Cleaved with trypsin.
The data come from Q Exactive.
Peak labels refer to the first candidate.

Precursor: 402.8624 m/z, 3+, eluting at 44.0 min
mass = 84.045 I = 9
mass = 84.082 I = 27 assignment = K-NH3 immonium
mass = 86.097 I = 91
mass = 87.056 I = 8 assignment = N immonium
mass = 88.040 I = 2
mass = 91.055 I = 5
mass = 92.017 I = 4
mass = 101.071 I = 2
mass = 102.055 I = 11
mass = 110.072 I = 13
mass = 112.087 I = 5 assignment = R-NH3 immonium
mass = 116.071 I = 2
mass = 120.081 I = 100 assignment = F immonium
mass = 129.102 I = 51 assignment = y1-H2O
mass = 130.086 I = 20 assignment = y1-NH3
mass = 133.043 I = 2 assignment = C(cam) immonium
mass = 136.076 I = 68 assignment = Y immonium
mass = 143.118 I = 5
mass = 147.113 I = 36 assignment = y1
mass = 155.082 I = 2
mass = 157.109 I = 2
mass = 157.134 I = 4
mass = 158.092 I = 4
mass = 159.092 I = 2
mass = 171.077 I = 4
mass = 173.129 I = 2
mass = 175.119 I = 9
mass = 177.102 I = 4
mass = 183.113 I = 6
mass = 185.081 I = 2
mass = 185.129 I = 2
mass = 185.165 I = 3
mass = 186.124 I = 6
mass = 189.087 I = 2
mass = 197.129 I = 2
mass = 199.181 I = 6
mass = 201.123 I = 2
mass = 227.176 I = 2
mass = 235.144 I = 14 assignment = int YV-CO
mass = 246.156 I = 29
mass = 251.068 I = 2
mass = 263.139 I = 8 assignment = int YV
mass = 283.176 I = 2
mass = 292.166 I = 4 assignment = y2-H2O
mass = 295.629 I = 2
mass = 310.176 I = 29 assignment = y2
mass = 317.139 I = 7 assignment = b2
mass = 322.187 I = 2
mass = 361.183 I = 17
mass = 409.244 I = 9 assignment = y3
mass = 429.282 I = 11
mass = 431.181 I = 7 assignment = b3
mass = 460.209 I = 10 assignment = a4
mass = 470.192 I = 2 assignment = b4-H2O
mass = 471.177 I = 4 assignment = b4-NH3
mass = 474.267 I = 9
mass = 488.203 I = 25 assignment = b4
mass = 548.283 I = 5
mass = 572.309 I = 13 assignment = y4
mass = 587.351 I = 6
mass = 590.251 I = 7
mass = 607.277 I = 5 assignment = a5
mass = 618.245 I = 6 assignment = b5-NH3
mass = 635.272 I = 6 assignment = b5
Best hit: RC[Carbamidomethyl]NGFYVYK, probability 0.99
Theoretical neutral mass: 1205.5652 Da
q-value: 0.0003
Observed mass: 1205.565 Da
Residues the ladder does not order: R1-C2